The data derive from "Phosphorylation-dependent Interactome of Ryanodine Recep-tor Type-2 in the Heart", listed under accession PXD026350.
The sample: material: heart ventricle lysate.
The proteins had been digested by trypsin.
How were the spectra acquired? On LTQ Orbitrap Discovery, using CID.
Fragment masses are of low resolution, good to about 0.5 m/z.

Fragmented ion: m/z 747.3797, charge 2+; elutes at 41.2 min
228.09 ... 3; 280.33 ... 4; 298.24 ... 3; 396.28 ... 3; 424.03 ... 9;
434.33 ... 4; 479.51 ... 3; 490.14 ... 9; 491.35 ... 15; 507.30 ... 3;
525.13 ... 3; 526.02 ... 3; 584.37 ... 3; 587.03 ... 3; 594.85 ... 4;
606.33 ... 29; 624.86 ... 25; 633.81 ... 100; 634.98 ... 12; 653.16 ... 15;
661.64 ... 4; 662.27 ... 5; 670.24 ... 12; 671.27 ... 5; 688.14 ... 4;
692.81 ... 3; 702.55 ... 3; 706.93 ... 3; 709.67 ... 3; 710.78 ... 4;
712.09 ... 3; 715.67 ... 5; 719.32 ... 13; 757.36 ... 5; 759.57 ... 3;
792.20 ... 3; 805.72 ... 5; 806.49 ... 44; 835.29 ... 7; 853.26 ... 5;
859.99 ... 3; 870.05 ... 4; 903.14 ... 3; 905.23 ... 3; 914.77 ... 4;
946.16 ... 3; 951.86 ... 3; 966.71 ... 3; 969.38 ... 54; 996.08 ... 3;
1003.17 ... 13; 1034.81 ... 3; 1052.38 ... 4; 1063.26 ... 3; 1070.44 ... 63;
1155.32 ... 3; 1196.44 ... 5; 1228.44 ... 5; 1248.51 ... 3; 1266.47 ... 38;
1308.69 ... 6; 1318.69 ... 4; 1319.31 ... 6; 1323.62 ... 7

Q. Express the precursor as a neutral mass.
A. The neutral mass is 1492.745 Da, from (m/z − 1.00728) × 2.

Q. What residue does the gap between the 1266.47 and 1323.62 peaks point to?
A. Gap 57.15: glycine (G), residue mass 57.02.

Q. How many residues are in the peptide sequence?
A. The peptide is 13 residues long.

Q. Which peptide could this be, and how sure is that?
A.
* [Carbamidomethyl]-IGPVTYSLDGC[Carbamidomethyl]VR | 0.85
* something else | 0.15

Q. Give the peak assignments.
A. 228.09 b2+; 396.28 a4+; 424.03 b4+; 434.33 y3+; 491.35 y4+; 507.30 b5-H2O+; 525.13 b5+; 606.33 y5+; 624.86 y11-H2O++; 633.81 y11++; 653.16 y12-H2O++; 662.27 y12++; 670.24 b6-H2O+; 671.27 b6-H2O+ iso1; 719.32 y6+; 757.36 b7-H2O+; 806.49 y7+; 969.38 y8+; 1003.17 b9+; 1052.38 y9-H2O+; 1070.44 y9+; 1248.51 y11-H2O+; 1266.47 y11+; 1323.62 y12+